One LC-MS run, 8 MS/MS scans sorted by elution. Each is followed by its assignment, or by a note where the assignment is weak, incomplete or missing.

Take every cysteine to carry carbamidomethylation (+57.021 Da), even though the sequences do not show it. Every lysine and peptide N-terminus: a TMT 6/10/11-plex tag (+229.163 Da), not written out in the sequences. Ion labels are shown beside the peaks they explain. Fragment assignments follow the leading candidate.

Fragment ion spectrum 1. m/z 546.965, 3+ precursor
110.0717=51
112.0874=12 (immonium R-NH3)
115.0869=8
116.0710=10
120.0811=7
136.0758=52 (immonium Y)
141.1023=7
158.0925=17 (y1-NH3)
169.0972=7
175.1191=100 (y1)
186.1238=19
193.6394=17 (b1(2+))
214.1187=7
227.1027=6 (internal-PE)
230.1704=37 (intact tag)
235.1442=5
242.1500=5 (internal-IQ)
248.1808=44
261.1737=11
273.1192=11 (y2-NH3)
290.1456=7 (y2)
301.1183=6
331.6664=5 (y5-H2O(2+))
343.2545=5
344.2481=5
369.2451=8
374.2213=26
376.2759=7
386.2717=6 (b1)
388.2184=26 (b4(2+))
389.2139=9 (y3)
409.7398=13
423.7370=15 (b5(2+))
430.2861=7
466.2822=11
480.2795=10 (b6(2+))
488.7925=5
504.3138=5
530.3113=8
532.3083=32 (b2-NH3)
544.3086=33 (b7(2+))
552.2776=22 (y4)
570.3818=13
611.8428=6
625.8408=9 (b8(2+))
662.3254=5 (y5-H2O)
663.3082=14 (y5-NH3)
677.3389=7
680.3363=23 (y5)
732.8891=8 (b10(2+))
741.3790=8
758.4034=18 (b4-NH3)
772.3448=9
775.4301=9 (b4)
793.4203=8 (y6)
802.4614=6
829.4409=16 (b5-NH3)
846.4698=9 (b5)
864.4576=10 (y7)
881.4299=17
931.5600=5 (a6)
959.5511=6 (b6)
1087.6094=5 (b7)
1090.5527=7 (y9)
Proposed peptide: RYPEAIQYVDR (0.99)

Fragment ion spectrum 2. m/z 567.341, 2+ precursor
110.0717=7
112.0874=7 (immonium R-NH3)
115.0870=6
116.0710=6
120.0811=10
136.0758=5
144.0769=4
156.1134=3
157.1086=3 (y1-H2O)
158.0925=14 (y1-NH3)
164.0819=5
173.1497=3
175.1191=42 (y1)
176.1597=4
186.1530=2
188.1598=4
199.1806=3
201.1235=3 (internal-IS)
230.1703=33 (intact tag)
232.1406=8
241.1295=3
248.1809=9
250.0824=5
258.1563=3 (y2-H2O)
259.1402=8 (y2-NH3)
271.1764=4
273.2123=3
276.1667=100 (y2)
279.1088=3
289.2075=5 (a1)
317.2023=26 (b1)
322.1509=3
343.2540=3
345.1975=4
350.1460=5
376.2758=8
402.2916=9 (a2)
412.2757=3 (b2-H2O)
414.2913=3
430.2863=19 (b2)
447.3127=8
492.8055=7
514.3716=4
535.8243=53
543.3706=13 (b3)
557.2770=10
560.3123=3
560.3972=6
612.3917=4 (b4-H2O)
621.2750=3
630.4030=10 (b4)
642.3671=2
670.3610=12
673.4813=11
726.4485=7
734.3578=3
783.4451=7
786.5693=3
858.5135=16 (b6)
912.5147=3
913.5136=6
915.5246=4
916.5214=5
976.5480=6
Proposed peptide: SIISLDTR (0.99)

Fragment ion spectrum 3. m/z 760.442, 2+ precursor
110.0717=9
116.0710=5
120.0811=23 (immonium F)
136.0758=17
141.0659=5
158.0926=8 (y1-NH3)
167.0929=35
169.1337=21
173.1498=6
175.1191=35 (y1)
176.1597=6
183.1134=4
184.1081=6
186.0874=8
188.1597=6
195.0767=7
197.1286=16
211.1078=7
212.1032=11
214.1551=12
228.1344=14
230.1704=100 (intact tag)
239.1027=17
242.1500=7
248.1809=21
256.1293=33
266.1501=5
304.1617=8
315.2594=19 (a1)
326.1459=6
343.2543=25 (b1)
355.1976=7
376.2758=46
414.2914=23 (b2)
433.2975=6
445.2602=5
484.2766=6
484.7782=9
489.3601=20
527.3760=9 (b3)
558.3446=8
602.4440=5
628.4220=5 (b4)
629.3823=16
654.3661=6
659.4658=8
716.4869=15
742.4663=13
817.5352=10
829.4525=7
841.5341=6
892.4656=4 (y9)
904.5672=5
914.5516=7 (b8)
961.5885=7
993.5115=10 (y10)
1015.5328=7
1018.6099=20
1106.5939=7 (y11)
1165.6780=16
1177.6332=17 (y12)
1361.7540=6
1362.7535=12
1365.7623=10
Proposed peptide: IAITGATGFVGQR (0.99)

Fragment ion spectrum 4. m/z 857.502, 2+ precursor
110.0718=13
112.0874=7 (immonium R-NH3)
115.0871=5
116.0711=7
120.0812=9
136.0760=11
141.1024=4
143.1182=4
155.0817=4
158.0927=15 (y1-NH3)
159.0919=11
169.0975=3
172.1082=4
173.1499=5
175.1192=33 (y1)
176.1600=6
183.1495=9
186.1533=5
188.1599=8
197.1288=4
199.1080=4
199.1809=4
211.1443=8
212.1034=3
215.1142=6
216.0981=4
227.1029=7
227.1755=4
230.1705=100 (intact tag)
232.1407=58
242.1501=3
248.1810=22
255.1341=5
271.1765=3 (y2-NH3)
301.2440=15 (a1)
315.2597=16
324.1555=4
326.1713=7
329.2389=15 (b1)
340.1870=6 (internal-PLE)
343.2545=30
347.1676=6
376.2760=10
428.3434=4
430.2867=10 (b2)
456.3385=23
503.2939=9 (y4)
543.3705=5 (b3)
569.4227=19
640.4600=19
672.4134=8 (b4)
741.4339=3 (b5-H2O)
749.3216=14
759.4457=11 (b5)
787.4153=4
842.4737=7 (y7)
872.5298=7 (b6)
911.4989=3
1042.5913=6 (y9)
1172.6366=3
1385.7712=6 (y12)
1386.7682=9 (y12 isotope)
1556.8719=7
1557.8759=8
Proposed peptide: VTLESLPLESQLR (0.99)
Apparently also in the isolation window: LLLAPPELNREETDWSEDGR [z=3] - 232.1407 y2 | 347.1676 y3 | 456.3385 b2 | 569.4227 b3 | 640.4600 b4 | 749.3216 y6

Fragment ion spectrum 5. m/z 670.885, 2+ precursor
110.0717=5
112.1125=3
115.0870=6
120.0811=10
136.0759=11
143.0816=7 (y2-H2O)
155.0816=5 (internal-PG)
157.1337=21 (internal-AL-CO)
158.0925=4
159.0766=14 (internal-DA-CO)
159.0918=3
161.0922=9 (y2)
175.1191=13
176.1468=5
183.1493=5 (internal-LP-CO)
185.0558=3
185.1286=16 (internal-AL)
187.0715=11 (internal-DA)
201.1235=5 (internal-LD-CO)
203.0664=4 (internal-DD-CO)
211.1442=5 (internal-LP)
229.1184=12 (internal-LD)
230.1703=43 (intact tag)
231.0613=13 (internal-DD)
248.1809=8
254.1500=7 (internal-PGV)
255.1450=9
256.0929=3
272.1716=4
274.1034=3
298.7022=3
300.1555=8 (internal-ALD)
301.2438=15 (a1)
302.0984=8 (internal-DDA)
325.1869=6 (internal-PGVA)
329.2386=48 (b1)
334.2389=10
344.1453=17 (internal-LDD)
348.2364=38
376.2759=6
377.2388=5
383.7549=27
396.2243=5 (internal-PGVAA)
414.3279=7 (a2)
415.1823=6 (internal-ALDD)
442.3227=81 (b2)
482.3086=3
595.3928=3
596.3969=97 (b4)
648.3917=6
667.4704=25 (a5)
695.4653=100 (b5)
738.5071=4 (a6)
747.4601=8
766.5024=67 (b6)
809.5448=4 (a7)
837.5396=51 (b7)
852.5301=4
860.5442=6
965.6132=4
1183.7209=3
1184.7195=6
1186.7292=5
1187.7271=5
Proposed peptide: VLPGVAALDDAA (0.99)
Apparently also in the isolation window: FLSAVLPLPR [z=2] - 175.1191 y1 | 272.1716 y2 | 482.3086 y4 | 595.3928 y5 | 648.3917 b4 | 747.4601 b5 | 852.5301 y8 | 860.5442 b6 | 965.6132 y9

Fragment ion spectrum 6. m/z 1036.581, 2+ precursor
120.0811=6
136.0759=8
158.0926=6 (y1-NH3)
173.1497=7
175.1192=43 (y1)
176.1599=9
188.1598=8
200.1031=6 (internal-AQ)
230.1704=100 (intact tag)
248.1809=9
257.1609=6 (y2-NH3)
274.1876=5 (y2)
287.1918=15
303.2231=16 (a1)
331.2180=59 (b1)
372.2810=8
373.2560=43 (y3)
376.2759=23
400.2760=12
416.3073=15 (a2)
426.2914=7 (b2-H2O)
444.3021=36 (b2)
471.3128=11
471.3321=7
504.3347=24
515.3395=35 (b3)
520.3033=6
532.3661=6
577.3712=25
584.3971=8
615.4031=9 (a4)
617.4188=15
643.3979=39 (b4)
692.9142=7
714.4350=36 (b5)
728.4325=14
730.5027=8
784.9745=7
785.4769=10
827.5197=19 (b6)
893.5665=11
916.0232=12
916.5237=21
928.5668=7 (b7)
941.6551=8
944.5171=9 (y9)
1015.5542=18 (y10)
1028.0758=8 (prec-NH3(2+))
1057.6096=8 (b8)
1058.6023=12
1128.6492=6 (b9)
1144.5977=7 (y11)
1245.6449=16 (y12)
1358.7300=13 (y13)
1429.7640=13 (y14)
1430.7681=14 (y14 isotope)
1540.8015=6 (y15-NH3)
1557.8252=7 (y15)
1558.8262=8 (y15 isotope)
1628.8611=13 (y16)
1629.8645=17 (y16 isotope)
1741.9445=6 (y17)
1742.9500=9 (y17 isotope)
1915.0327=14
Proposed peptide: TIAQALTEAGAQLSDVVR (0.99)
Apparently also in the isolation window: GLAIKPDSSGALFDLGNVYLIQK [z=3] - 376.2759 y1 | 400.2760 b2 | 471.3128 b3 | 504.3347 y2 | 584.3971 b4 | 617.4188 y3 | 730.5027 y4 | 893.5665 y5 | 941.6551 b5

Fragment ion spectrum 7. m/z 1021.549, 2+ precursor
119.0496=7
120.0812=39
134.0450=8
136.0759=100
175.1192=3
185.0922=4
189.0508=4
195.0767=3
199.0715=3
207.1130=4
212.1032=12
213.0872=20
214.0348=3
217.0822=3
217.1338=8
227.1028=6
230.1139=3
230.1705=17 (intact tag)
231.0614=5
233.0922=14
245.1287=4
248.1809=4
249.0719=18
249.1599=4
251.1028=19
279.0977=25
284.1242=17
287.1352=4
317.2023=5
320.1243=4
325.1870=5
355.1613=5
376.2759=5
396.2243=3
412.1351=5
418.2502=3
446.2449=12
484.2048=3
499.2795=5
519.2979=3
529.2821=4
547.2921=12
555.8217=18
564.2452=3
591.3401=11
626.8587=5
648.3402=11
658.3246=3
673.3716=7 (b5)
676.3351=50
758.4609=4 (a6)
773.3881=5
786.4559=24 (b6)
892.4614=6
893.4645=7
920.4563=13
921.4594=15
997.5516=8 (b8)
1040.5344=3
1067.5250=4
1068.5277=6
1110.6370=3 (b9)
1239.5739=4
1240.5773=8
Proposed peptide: LDSAGLPNLAAAVGSAAIDS (0.60)

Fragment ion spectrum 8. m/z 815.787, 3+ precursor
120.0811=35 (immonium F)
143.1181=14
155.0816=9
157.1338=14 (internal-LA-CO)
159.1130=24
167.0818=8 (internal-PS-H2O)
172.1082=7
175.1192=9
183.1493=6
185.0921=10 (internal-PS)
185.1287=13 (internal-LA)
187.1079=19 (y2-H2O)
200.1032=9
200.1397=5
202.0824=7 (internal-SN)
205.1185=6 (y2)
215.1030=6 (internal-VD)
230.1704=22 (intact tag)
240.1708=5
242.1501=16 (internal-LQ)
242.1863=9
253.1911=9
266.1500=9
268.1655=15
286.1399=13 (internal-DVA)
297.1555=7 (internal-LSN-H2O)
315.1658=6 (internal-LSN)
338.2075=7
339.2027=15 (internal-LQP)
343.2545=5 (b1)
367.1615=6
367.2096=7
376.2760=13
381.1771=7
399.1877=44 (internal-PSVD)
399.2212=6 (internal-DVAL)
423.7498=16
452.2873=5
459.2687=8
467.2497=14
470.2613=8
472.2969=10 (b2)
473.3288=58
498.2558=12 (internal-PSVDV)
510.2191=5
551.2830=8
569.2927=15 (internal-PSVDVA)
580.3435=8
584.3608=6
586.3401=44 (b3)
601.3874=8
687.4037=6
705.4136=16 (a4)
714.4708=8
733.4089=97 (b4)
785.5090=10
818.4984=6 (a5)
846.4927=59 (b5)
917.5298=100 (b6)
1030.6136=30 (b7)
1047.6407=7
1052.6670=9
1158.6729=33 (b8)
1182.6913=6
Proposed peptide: LENFLALQPSVDVALSNISVS (0.90)

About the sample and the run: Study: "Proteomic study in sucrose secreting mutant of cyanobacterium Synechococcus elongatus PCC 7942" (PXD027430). The sample analysed here came from Synechococcus elongatus PCC 7942 = FACHB-805. Conditions of this sample: strain: PCC 7942. Proteins were proteolysed with trypsin. Measured on Q Exactive HF.